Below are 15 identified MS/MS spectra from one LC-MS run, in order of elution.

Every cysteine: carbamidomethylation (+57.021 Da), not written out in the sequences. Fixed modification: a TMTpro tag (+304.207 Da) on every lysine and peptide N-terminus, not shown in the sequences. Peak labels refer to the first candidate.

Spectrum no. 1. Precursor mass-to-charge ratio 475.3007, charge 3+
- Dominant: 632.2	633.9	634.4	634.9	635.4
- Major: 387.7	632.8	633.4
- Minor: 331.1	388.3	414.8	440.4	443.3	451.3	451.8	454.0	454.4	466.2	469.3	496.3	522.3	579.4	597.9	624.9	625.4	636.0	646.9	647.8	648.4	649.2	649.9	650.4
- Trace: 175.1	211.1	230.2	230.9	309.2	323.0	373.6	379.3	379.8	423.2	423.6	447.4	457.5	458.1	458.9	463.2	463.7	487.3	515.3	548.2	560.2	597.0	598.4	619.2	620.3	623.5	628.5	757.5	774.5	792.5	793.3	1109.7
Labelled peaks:
451.3  y1
522.3  y2
579.4  y3
650.4  y4
774.5  b4
387.7  b4++
423.2  b5++
451.8  b6++
487.3  b7++
515.3  b2-NH3
628.5  b3-NH3
ID: RALEAGAK 0.90
Monoisotopic mass: 1422.8804 Da
Intensity explained: 12%
Residues the ladder does not order: R1-E4

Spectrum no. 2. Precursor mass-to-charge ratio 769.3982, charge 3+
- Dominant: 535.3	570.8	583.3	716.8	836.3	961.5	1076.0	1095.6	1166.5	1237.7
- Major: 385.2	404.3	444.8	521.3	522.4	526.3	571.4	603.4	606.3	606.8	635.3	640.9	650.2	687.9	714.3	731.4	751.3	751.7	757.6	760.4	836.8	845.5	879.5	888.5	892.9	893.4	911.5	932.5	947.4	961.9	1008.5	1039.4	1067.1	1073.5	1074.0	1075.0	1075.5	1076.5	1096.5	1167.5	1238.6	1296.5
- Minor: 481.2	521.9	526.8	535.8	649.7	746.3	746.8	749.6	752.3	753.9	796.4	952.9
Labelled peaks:
385.2  y3
522.4  y4
635.3  y5
879.5  y7
1008.5  y8
1095.6  y9
1166.5  y10
1237.7  y11
687.9  y12++
404.3  b1
603.4  b3
845.5  b5
932.5  b6
535.3  b7++
570.8  b8++
606.3  b9++
649.7  b10++
836.3  b13++
892.9  b14++
961.5  b15++
640.9  b10-H2O++
526.3  y14+++ or b7-H2O++
714.3  b11++ or b4-NH3
731.4  y13++ or b4
1096.5  y9 iso1
1167.5  y10 iso1
1238.6  y11 iso1
ID: VAQQNSHAASEDELHPLR 0.99
Monoisotopic mass: 2305.1736 Da
Intensity explained: 53%
Residues the ladder does not order: A2-Q3, Q4-N5, D12-E13, P16-R18

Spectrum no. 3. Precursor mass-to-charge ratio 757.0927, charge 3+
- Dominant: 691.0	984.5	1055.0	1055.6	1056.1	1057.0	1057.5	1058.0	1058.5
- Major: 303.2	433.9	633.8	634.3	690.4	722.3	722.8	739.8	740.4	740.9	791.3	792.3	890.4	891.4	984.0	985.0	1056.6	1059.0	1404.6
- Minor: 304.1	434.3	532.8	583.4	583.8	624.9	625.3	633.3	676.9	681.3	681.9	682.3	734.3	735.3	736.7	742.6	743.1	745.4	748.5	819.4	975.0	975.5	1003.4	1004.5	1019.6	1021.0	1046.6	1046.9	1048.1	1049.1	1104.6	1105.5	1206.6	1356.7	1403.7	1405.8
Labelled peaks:
303.2  y3
633.3  y7
734.3  y8
791.3  y9
890.4  y10
1003.4  y11
1104.6  y12
1403.7  y15
433.9  b2++
532.8  b4++
583.4  b5++
634.3  b6++
690.4  b7++
740.4  b8++
819.4  b10++
984.5  b14++
1048.1  b16++
1046.6  b4-H2O
624.9  b6-H2O++
792.3  y9 iso1
1004.5  y11 iso1
ID: KEPTTTLVGTGSADGAR 0.99
Monoisotopic mass: 2268.2571 Da
Intensity explained: 31%
Residues the ladder does not order: K1-E2, P3-T4, G11-D14, G15-A16

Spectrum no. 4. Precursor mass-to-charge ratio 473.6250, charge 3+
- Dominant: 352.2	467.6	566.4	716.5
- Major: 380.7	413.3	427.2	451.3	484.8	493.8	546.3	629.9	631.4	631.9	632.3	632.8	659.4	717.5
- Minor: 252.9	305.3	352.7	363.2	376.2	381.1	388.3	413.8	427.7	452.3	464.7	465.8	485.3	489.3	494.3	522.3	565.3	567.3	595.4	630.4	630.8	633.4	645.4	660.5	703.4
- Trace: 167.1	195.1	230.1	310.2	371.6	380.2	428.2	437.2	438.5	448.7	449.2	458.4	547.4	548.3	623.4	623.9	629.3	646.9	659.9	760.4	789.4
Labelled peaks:
451.3  y1
566.4  y2
703.4  y3
352.2  y3++
760.4  y4
380.7  y4++
522.3  y7++
376.2  b1
489.3  b2
546.3  b3
659.4  b4
716.5  b5
427.2  b6++
484.8  b7++
467.6  precursor-H2O+++
452.3  y1 iso1
547.4  b3 iso1
567.3  y2 iso1
717.5  b5 iso1
ID: ALGLGHDK 0.99
Monoisotopic mass: 1417.8538 Da
Intensity explained: 57%
Residues the ladder does not order: none

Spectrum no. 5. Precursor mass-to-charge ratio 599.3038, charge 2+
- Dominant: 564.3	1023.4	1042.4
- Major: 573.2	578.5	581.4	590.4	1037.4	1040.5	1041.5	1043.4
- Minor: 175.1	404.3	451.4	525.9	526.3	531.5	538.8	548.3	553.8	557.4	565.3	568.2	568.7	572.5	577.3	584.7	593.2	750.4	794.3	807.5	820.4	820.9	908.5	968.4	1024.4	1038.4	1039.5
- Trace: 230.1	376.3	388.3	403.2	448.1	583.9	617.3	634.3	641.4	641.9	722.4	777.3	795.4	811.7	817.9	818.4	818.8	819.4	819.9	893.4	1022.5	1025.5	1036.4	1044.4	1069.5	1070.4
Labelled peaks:
175.1  y1
448.1  y4
634.3  y5
794.3  y6
404.3  b1
564.3  b2
750.4  b3
807.5  b4
908.5  b5
1023.4  b6
617.3  y5-NH3
777.3  y6-NH3
376.3  a1
722.4  a3
590.4  precursor-H2O++
565.3  b2 iso1
795.4  y6 iso1
1024.4  b6 iso1
ID: VCWGTDR 0.99
Monoisotopic mass: 1196.5933 Da
Intensity explained: 39%
Residues the ladder does not order: none

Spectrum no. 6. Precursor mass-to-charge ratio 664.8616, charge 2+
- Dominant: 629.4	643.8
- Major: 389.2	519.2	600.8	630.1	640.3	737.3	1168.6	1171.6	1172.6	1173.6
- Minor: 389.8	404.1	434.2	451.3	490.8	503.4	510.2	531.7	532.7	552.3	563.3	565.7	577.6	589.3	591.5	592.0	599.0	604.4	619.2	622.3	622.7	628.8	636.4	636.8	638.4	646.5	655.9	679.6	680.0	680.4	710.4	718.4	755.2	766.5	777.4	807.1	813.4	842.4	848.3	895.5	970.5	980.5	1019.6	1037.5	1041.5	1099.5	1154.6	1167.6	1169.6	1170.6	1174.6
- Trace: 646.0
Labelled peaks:
766.5  y6
895.5  y7
434.2  b1
563.3  b2
710.4  b3
970.5  b5
1041.5  b6
1154.6  b7
655.9  precursor-H2O++
ID: EEFPYAIR 0.90
Monoisotopic mass: 1327.7097 Da
Intensity explained: 11%
Residues the ladder does not order: P4-Y5

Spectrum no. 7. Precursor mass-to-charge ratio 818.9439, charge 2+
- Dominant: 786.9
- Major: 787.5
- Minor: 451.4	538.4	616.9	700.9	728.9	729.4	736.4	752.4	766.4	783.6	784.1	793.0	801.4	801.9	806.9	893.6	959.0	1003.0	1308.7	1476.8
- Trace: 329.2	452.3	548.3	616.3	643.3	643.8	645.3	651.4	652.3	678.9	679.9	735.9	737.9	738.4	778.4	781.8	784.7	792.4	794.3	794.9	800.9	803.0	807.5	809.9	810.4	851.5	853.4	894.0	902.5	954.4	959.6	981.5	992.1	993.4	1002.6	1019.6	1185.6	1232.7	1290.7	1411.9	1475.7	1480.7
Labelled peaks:
329.2  y3
1185.6  y10
1308.7  b8
1290.7  b8-H2O
738.4  a3
ID: M(+15.99)WQSQLTIPGR 0.90
Monoisotopic mass: 1635.8728 Da
Intensity explained: 5%
Residues the ladder does not order: W2-I8, P9-R11

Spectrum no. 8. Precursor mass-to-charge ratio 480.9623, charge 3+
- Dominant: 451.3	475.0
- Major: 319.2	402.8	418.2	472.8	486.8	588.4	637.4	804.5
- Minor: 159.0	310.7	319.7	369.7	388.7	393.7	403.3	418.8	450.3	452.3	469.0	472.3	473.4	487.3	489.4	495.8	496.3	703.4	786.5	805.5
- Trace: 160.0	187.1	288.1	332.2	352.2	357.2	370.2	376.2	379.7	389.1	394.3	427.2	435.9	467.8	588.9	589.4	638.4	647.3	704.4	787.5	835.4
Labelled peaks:
451.3  y1
637.4  y2
319.2  y2++
369.7  y3++
427.2  y4++
376.2  b1
489.4  b2
588.4  b3
703.4  b4
804.5  b5
402.8  b5++
495.8  b6++
467.8  y5-H2O++
786.5  b5-H2O
393.7  b5-H2O++
486.8  b6-H2O++
475.0  precursor-H2O+++
159.0  Imm-W
452.3  y1 iso1
638.4  y2 iso1
704.4  b4 iso1
787.5  b5-H2O iso1
805.5  b5 iso1
ID: ALVDTWK 0.99
Monoisotopic mass: 1439.8633 Da
Intensity explained: 76%
Residues the ladder does not order: none

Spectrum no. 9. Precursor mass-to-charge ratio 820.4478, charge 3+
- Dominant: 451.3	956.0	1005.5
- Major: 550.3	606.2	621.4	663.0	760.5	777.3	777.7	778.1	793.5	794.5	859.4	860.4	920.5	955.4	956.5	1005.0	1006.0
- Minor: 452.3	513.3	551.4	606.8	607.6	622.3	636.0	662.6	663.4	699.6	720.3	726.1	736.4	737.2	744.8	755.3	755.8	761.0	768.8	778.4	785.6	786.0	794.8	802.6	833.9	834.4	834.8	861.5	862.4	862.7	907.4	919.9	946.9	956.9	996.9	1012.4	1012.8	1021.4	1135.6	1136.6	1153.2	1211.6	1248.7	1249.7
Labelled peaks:
451.3  y1
550.3  y2
621.4  y3
736.4  y4
793.5  y5
1021.4  y7
1135.6  y8
1248.7  y9
513.3  b7++
1211.6  b8
606.2  b8++
663.0  b9++
720.3  b10++
777.3  b11++
834.4  b12++
862.4  b13++
919.9  b14++
956.0  b15++
1005.5  b16++
452.3  y1 iso1
551.4  y2 iso1
622.3  y3 iso1
794.5  y5 iso1
1136.6  y8 iso1
1249.7  y9 iso1
ID: HQAAANQWLNDLGDAVK 0.99
Monoisotopic mass: 2458.3214 Da
Intensity explained: 54%
Residues the ladder does not order: H1-Q7

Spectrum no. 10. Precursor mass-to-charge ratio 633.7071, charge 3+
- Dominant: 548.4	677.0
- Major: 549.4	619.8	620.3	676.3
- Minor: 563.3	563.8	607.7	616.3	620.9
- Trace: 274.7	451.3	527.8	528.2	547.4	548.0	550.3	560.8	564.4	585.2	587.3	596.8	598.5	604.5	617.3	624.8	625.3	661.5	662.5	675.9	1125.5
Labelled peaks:
451.3  y1
548.4  y2
661.5  y3
528.2  b7++
1125.5  b8
563.3  b8++
619.8  b9++
676.3  b10++
549.4  y2 iso1
662.5  y3 iso1
ID: YEGLTDAALLPK 0.90
Monoisotopic mass: 1898.1010 Da
Intensity explained: 51%
Residues the ladder does not order: Y1-A7

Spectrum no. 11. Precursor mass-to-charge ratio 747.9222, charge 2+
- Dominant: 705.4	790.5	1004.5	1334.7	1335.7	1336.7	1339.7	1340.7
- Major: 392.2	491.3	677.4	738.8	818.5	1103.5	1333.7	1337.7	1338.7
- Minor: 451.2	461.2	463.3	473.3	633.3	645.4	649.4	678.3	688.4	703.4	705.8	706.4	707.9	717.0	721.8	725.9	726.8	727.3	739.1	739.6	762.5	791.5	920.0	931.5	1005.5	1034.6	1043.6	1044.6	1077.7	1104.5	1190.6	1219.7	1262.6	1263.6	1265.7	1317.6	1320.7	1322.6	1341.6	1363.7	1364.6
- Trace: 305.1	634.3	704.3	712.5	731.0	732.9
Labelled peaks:
461.2  y5
705.4  y7
818.5  y8
1004.5  y9
1103.5  y10
392.2  b1
491.3  b2
677.4  b3
790.5  b4
1034.6  b6
1219.7  b9
1320.7  b10
688.4  y7-NH3
473.3  b2-H2O
463.3  a2
649.4  a3
762.5  a4
738.8  precursor-H2O++
678.3  b3 iso1
791.5  b4 iso1
1005.5  y9 iso1
1104.5  y10 iso1
ID: SVWLPFGGATR 0.99
Monoisotopic mass: 1493.8315 Da
Intensity explained: 43%
Residues the ladder does not order: P5-F6, G7-A9

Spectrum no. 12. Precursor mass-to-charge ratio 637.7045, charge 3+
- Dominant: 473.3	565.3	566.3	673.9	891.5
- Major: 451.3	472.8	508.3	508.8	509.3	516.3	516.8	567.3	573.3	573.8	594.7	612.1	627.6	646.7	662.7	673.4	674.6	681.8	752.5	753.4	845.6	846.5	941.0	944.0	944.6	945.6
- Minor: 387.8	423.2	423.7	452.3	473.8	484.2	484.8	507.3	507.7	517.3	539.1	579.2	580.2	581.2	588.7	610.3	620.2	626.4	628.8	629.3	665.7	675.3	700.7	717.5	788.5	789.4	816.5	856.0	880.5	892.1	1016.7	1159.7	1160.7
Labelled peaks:
451.3  y1
566.3  y2
752.5  y3
880.5  y4
484.2  y5++
788.5  b4
845.6  b5
423.2  b5++
944.6  b6
473.3  b6++
516.8  b7++
1159.7  b8
580.2  b8++
673.4  b9++
452.3  y1 iso1
567.3  y2 iso1
789.4  b4 iso1
ID: WIALGVSQWDK 0.90
Monoisotopic mass: 1910.0911 Da
Intensity explained: 31%
Residues the ladder does not order: W1-L4

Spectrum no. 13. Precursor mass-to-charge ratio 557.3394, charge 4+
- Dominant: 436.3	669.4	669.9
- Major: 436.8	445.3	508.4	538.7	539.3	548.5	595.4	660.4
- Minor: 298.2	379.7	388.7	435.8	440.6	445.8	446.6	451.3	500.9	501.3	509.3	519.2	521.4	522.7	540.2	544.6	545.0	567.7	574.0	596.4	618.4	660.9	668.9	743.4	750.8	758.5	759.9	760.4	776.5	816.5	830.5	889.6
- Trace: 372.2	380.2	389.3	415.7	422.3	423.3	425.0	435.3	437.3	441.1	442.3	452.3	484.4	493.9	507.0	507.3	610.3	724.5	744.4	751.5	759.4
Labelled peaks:
451.3  y1
508.4  y2
595.4  y3
298.2  y3++
669.4  y10++
618.4  b3
776.5  b5
889.6  b6
759.9  b12++
816.5  b13++
660.4  y10-H2O++
501.3  b2-H2O
758.5  b5-H2O
452.3  y1 iso1
509.3  y2 iso1
596.4  y3 iso1
759.4  b5-H2O iso1
ID: TLVGTLPAYLNALSGK 0.90
Monoisotopic mass: 2225.3280 Da
Intensity explained: 36%
Residues the ladder does not order: T1-V3, G4-T5, P7-A12

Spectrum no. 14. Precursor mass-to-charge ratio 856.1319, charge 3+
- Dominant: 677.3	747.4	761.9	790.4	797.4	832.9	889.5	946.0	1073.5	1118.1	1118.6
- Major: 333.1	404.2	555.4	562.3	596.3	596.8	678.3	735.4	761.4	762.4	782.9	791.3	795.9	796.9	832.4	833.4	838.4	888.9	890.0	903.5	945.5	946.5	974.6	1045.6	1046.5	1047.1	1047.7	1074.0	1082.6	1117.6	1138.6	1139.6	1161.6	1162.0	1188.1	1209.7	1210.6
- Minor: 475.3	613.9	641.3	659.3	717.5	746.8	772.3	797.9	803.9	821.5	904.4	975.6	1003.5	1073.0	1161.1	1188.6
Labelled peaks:
333.1  y3
404.2  y4
475.3  y5
562.3  y6
677.3  y7
790.4  y8
903.5  y9
974.6  y10
1045.6  y11
1209.7  b8
761.9  b11++
797.4  b12++
832.9  b13++
888.9  b14++
946.0  b15++
1003.5  b16++
1046.5  b17++
1118.1  b19++
1161.6  b20++
659.3  y7-H2O
772.3  y8-H2O
678.3  y7 iso1
791.3  y8 iso1
975.6  y10 iso1
ID: QVFENSTVAQLAALLDSAASAR 0.90
Monoisotopic mass: 2565.3723 Da
Intensity explained: 45%
Residues the ladder does not order: Q1-V8, A9-L11, A21-R22

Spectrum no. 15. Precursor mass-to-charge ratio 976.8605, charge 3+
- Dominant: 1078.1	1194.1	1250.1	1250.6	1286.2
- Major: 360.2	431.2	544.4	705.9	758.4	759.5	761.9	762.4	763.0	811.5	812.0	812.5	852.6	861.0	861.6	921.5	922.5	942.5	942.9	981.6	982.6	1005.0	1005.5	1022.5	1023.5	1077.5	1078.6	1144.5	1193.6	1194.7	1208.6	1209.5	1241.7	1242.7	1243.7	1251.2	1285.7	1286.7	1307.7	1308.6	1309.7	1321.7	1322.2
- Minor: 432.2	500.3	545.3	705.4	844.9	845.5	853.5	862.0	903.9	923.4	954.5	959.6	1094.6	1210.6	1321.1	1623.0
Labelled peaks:
360.2  y3
431.2  y4
544.4  y5
758.4  y7
921.5  y8
1022.5  y9
1208.6  y11
1307.7  y12
844.9  y16++
852.6  b5
981.6  b6
1241.7  b8
705.4  b10++
761.9  b11++
811.5  b12++
861.0  b13++
1005.0  b16++
1193.6  b19++
1250.1  b20++
1285.7  b21++
1321.1  b22++
1005.5  y9-NH3
432.2  y4 iso1
545.3  y5 iso1
853.5  b5 iso1
922.5  y8 iso1
1209.5  y11 iso1
1242.7  b8 iso1
ID: LLTGYEPYPALVVDATYDVIAANR 0.99
Monoisotopic mass: 2927.5605 Da
Intensity explained: 41%
Residues the ladder does not order: L1-Y5, P7-Y8, P9-A10, D14-A15, D18-V19, N23-R24

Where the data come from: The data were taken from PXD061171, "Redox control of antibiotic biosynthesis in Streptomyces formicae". The sample comes from Streptomyces formicae. Sample details: material: whole-cell biomass; medium: SFM agar; time: 5 days growth. Digestion enzyme: trypsin. Peptides were fragmented with CID and the spectra were recorded on Orbitrap Eclipse. The fragment scans are low resolution (about ±0.5 m/z).